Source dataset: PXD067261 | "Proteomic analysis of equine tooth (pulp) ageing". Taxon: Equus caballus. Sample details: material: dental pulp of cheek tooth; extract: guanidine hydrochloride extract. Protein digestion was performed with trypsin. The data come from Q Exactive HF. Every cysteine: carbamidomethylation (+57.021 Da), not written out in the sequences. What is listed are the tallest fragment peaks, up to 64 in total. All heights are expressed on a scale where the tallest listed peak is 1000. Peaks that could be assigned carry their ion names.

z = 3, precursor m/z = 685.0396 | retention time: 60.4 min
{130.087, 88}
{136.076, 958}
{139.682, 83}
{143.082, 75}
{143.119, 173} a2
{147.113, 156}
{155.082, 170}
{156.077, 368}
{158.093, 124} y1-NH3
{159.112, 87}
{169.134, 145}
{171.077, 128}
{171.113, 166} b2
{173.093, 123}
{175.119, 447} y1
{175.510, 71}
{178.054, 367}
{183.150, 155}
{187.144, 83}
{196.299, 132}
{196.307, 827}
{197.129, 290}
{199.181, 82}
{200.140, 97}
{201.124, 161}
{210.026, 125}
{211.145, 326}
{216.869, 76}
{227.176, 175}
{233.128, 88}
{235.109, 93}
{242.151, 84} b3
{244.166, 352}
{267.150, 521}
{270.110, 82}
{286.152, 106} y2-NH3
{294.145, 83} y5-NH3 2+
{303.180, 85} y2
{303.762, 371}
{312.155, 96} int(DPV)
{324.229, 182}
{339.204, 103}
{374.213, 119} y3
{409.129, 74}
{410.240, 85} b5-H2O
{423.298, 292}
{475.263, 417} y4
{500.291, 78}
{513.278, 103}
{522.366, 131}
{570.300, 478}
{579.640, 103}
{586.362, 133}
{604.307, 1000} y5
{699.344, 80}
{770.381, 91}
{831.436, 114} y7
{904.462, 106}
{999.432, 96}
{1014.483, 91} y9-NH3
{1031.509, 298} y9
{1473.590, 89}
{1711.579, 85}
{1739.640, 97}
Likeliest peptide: LGASVIGIDPVAENIETAQR
Chance of being right: 90%
Competing matches: none
PTMs: none | Formula: C88H149N25O31 | Calculated monoisotopic mass: 2052.0851 Da | Mass error: +5.8 ppm | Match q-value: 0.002 | Source protein: Ubiquinone biosynthesis O-methyltransferase, mitochondrial (COQ3, A0A9L0R060) | Residues: 168-187 | Neutral mass: 2052.097 Da